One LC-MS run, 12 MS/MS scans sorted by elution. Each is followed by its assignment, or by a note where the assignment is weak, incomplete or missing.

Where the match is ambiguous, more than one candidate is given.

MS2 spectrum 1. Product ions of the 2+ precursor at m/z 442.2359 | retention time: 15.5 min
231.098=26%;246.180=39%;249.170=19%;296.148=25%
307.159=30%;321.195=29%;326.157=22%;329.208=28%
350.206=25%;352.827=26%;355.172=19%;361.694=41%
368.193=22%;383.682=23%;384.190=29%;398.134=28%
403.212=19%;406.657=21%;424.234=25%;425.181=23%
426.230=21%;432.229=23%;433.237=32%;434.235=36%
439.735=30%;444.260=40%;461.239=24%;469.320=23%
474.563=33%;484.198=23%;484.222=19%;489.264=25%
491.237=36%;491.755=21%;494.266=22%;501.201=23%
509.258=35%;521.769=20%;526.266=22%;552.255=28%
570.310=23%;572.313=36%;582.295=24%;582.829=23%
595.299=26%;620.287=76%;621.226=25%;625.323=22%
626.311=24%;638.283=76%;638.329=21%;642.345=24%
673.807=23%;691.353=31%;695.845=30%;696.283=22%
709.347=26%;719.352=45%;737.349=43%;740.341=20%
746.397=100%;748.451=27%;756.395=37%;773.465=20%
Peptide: HSQVGEVK - 0.80
Peak assignments:
| m/z | ion |
|---|---|
| 746.397 | y7 |
| 620.287 | b6-18 |
| 638.283 | b6 |
| 719.352 | b7-18 |
| 737.349 | b7 |
| 246.180 | y2 |
| 491.237 | b5-18 |
| 433.237 | precursor-18(2+) |
| 642.345 | y6-17 |

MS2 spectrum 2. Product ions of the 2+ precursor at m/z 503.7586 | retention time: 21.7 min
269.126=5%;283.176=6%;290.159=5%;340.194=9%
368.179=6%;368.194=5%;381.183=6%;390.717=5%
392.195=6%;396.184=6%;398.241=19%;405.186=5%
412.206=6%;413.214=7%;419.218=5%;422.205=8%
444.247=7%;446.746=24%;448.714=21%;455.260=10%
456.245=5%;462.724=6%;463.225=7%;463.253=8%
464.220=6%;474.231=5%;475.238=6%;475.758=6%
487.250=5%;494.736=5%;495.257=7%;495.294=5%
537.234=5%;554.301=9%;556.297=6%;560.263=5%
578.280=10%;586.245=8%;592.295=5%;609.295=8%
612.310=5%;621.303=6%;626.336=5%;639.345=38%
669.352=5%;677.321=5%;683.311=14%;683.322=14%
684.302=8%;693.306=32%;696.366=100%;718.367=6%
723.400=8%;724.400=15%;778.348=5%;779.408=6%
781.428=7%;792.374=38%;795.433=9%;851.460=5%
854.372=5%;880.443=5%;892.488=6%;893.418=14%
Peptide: ITVDDTGTGK - 0.99
Peak assignments:
| m/z | ion |
|---|---|
| 792.374 | y8 |
| 693.306 | y7 |
| 893.418 | y9 |
| 578.280 | y6 |
| 463.253 | y5 |
| 560.263 | y6-18 |

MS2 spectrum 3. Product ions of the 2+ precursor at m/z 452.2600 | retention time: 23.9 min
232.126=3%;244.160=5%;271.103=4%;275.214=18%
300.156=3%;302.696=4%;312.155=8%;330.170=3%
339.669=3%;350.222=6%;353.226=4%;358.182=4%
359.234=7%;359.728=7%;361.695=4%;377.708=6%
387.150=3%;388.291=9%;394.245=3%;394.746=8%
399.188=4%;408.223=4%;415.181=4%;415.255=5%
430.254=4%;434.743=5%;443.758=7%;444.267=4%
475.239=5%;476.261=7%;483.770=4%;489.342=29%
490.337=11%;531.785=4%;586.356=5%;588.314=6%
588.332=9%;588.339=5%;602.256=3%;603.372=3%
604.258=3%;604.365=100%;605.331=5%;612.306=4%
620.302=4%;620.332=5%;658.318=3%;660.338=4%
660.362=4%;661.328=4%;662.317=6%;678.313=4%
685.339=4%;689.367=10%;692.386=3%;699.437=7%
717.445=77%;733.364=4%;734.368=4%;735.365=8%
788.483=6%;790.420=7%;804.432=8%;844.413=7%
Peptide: DAIDTLKK - 0.99
Peak assignments:
| m/z | ion |
|---|---|
| 604.365 | y5 |
| 717.445 | y6 |
| 489.342 | y4 |
| 388.291 | y3 |
| 394.746 | y7(2+) |
| 699.437 | y6-18 |
| 359.234 | y6(2+) |
| 788.483 | y7 |
| 350.222 | y6-18(2+) |
| 586.356 | y5-18 |
| 415.181 | b4 |
| 300.156 | b3 |

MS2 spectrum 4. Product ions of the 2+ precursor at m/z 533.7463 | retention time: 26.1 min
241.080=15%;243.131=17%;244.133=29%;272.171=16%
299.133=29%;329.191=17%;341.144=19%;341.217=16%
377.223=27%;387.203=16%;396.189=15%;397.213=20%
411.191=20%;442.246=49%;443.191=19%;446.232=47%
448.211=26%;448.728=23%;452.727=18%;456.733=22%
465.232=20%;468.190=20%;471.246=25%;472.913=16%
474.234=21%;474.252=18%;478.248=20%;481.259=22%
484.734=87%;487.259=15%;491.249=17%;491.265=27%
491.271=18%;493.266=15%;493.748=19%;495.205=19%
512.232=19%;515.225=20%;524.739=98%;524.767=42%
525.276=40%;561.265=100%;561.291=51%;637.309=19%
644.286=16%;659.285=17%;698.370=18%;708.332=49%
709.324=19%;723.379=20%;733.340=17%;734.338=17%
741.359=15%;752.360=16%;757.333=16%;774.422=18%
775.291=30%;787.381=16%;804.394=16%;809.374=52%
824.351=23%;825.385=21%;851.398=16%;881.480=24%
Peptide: QETFDGDVR - 0.99
Peak assignments:
| m/z | ion |
|---|---|
| 561.265 | y5 |
| 524.739 | precursor-18(2+) |
| 809.374 | y7 |
| 708.332 | y6 |
| 446.232 | y4 |
| 775.291 | b7-18 |
| 341.144 | b3-18 |
| 241.080 | b2-17 |
| 396.189 | y7-18(2+) |

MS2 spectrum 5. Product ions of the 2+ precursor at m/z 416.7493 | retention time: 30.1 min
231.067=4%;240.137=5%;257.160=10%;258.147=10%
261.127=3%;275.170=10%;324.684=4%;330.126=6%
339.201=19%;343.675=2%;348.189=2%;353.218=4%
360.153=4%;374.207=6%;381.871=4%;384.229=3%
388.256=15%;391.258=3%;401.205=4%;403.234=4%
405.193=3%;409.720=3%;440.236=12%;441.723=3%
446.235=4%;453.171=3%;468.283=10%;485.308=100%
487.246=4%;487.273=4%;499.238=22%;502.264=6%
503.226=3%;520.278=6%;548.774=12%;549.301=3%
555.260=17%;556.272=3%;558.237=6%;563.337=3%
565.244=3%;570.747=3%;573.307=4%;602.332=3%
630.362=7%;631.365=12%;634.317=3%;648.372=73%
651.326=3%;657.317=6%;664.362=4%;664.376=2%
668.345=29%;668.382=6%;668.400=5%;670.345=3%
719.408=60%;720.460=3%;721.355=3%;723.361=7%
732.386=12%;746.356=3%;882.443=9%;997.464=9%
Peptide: LAYPIQK - 0.99
Peak assignments:
| m/z | ion |
|---|---|
| 485.308 | y4 |
| 648.372 | y5 |
| 719.408 | y6 |
| 339.201 | int PIQ |
| 388.256 | y3 |
| 275.170 | y2 |
| 257.160 | y2-18 |
| 468.283 | y4-17 |
| 258.147 | y2-17 |
| 668.382 | b6-18 |
| 502.264 | int YPIQ |
| 374.207 | int YPI |
| 324.684 | y5(2+) |
| 348.189 | b3 |

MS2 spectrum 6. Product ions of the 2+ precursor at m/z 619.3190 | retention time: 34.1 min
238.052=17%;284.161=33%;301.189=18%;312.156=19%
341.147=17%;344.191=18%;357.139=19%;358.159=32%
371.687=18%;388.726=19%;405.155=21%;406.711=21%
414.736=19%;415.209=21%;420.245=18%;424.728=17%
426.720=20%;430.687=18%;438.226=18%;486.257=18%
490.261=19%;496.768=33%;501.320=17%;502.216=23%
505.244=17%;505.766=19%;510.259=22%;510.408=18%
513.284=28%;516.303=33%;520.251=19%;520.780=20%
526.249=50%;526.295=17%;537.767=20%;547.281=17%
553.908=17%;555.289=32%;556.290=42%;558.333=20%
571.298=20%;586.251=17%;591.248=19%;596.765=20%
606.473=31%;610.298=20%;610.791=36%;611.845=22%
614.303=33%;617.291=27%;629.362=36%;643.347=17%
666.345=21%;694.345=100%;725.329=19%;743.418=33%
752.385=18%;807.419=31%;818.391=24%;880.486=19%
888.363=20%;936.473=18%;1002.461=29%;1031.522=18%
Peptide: LSTELPADYTK - 0.90
Peak assignments:
| m/z | ion |
|---|---|
| 694.345 | y6 |
| 526.249 | y4 |
| 284.161 | b3-18 |
| 807.419 | y7 |
| 510.259 | y9-18(2+) |
| 936.473 | y8 |
| 526.295 | b5-18 |

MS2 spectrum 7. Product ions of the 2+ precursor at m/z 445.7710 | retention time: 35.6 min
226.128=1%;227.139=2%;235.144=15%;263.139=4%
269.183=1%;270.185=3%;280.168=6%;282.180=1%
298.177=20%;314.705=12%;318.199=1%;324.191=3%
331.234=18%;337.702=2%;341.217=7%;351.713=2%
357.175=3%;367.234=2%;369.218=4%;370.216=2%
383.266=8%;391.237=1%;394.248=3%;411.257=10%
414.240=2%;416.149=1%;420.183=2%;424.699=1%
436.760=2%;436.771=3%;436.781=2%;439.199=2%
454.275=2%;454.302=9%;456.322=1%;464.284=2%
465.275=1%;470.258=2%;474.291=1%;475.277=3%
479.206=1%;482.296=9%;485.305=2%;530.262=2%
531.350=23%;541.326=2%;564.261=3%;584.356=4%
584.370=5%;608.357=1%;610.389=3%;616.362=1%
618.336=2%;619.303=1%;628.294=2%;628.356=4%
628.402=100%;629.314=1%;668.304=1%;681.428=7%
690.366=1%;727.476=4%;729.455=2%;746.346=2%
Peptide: YVPSIIAK - 0.90
Peak assignments:
| m/z | ion |
|---|---|
| 628.402 | y6 |
| 531.350 | y5 |
| 298.177 | int PSI |
| 331.234 | y3 |
| 235.144 | a2 |
| 314.705 | y6(2+) |
| 482.296 | int PSIIA |
| 263.139 | b2 |
| 727.476 | y7 |
| 610.389 | y6-18 |

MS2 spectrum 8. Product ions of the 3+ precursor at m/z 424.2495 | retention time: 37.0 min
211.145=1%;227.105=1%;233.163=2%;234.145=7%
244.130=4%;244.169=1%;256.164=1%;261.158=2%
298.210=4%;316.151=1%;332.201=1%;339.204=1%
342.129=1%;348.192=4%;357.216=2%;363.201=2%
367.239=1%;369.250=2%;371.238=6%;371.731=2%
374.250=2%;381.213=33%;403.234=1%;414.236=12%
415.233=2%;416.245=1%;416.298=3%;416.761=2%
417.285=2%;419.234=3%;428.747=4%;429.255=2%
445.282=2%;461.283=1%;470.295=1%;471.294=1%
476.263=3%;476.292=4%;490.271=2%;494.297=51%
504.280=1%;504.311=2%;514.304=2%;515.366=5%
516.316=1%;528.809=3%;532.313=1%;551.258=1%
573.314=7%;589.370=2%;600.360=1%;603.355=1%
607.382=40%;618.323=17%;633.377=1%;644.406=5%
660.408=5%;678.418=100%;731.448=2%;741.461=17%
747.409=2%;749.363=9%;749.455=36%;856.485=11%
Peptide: TISIDPEVIKR - 0.90
Peak assignments:
| m/z | ion |
|---|---|
| 741.461 | y6 |
| 856.485 | y7 |
| 371.238 | y6(2+) |
| 515.366 | y4 |
| 644.406 | y5 |
| 428.747 | y7(2+) |
| 476.292 | y8-18(2+) |
| 528.809 | y9(2+) |
| 416.298 | y3 |

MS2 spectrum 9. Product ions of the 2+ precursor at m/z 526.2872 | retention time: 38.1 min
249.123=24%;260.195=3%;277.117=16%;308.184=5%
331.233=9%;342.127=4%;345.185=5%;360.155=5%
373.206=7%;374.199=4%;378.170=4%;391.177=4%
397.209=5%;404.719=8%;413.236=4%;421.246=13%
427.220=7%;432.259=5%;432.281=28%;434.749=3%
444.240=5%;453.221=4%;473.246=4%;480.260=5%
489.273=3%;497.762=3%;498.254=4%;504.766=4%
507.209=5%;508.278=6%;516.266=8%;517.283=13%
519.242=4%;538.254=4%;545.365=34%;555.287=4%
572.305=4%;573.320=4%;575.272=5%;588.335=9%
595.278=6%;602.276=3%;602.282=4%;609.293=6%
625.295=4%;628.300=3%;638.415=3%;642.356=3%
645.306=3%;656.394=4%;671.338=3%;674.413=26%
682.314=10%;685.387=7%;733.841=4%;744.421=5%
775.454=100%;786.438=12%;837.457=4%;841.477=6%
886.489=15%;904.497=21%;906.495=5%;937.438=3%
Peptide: FETEITALK - 0.99
Peak assignments:
| m/z | ion |
|---|---|
| 775.454 | y7 |
| 545.365 | y5 |
| 432.281 | y4 |
| 674.413 | y6 |
| 249.123 | a2 |
| 904.497 | y8 |
| 277.117 | b2 |
| 886.489 | y8-18 |
| 517.283 | precursor-18(2+) |
| 331.233 | y3 |
| 507.209 | b4 |
| 360.155 | b3-18 |
| 444.240 | y8-17(2+) |
| 602.282 | b5-18 |
| 656.394 | y6-18 |
| 260.195 | y2 |

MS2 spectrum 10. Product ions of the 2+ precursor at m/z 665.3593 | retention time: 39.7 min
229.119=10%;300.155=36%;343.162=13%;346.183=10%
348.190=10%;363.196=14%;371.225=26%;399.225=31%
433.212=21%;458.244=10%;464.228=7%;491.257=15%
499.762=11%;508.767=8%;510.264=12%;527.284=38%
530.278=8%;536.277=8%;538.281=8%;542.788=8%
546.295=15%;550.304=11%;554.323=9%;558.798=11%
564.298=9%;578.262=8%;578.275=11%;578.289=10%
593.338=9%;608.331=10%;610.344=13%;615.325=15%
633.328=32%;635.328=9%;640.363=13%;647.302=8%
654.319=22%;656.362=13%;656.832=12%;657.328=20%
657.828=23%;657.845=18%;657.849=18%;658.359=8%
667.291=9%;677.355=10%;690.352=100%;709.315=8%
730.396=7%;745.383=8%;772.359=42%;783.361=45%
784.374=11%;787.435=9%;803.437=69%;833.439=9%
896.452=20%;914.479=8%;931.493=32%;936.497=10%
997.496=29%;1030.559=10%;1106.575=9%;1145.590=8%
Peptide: ALDVQIGSISGGGR - 0.99
Peak assignments:
| m/z | ion |
|---|---|
| 690.352 | y8 |
| 803.437 | y9 |
| 527.284 | b5 |
| 300.155 | b3 |
| 931.493 | y10 |
| 633.328 | y7 |
| 399.225 | b4 |
| 371.225 | a4 |
| 433.212 | y5 |
| 546.295 | y6 |
| 615.325 | y7-18 |
| 640.363 | b6 |
| 343.162 | int DVQ |
| 656.362 | precursor-18(2+) |
| 346.183 | y4 |
| 229.119 | int LD |
| 1030.559 | y11 |
| 564.298 | y12-18(2+) |
| 1145.590 | y12 |
| 914.479 | y10-17 |

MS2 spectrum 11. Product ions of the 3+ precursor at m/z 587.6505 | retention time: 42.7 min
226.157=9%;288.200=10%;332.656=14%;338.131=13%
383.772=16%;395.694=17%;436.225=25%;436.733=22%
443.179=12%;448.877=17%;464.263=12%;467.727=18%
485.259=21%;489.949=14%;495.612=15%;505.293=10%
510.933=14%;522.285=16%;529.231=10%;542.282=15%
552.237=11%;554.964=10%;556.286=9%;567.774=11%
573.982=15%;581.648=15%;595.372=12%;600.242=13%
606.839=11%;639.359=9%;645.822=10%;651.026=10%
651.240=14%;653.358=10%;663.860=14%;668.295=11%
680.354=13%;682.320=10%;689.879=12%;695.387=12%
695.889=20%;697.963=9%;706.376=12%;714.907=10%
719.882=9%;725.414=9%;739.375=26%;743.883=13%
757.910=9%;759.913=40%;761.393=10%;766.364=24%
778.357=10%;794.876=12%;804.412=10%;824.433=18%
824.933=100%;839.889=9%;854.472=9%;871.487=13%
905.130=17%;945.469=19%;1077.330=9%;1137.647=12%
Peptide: IEELLAEKDKEIMTV - 0.90
Peak assignments:
| m/z | ion |
|---|---|
| 759.913 | y13(2+) |
| 485.259 | b4 |
| 695.889 | y12(2+) M+1 |
| 824.433 | y14(2+) |
| 581.648 | precursor-18(3+) |
| 695.387 | y12(2+) |
| 706.376 | b12(2+) |

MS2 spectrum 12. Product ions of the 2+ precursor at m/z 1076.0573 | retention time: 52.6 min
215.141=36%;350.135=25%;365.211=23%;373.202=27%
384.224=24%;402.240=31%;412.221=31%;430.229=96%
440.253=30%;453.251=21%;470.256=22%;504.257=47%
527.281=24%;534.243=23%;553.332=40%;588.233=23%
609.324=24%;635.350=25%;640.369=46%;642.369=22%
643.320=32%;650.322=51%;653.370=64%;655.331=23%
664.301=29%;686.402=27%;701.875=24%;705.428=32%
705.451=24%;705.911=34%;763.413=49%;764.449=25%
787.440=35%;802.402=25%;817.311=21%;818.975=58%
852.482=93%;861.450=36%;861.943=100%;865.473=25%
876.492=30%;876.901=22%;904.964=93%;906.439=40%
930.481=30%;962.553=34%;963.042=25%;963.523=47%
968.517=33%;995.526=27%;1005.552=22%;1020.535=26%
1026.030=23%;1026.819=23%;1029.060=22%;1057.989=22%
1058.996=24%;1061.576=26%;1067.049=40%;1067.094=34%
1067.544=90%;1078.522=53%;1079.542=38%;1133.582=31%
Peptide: ATGLSPLFTENGSIIFEQAR - 0.99
Peak assignments:
| m/z | ion |
|---|---|
| 430.229 | b5 |
| 904.964 | y16(2+) |
| 1067.544 | precursor-17(2+) |
| 650.322 | y5 |
| 763.413 | y6 |
| 963.523 | y8 |
| 640.369 | b7 |
| 1067.049 | precursor-18(2+) |
| 861.450 | y15(2+) |
| 787.440 | b8 |
| 412.221 | b5-18 |
| 876.492 | y7 |
| 1020.535 | y9 |
| 527.281 | b6 |

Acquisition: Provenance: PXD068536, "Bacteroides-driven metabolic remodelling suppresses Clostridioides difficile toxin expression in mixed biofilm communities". The sample originates from Phocaeicola dorei CL02T00C15. Recorded for this sample: strain: CL02T00C15; medium: SAB+ broth. Protein cleavage by trypsin. Data were collected on timsTOF Pro.